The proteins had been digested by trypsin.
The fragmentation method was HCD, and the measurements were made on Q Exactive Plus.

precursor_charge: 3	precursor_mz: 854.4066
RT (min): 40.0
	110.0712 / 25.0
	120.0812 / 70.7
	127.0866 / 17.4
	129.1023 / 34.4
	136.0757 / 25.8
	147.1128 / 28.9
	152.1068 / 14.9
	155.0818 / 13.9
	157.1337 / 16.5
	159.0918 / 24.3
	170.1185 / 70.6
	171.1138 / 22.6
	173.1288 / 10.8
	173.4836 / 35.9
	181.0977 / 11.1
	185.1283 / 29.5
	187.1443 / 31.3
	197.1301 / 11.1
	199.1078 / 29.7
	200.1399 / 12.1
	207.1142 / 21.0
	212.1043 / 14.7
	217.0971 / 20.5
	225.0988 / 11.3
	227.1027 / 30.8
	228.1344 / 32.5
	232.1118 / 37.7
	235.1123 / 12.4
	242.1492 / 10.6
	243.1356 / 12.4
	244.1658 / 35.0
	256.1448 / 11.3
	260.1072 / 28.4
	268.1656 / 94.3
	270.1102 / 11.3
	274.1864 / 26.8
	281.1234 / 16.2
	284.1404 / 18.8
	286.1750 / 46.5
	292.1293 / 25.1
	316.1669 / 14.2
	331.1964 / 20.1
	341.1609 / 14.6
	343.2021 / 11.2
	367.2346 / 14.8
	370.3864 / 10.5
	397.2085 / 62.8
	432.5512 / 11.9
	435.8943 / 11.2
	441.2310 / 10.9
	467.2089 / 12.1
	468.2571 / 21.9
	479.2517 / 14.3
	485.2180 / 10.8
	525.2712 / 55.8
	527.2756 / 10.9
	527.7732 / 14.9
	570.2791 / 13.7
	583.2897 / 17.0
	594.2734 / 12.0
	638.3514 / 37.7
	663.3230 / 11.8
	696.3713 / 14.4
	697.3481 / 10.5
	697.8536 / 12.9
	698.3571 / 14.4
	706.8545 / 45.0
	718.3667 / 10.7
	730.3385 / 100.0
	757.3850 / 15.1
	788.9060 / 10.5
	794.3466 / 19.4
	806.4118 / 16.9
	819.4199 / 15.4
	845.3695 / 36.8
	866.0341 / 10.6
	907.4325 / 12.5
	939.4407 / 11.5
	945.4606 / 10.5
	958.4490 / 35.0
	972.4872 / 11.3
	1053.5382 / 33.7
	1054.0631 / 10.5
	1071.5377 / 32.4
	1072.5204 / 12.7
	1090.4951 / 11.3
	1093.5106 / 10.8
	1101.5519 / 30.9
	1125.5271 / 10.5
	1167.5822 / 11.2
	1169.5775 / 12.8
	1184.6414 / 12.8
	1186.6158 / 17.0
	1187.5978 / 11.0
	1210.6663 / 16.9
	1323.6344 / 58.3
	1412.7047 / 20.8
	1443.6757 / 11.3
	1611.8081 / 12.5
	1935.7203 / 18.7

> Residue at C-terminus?
Lysine (K)

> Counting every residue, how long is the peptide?
Residues: 21.

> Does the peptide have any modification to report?
Yes. Present: hydroxyisobutyrylation on K13.

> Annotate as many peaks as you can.
147.11 = y(1), 244.17 = y(2), 331.20 = y(3), 468.26 = y(4), 583.29 = y(5), 696.37 = y(6), 972.49 = y(8), 1186.62 = y(9), 1412.70 = y(11), 706.85 = y(11) 2+, 757.39 = y(12) 2+, 129.10 = y(1)-H2O, 1169.58 = y(9)-NH3, 697.85 = y(11)-H2O 2+, 698.36 = y(11)-NH3 2+, 110.07 = imm H, 120.08 = imm F, 136.08 = imm Y, 159.09 = imm W

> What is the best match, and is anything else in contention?
GDGPWYQFPTPEK(+86.04)EFIDHSPK
Confidence: 0.90

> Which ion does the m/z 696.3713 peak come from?
The peak at m/z 696.3713 is assigned to y(6), which represents the last 6 residues (IDHSPK), charge 1+.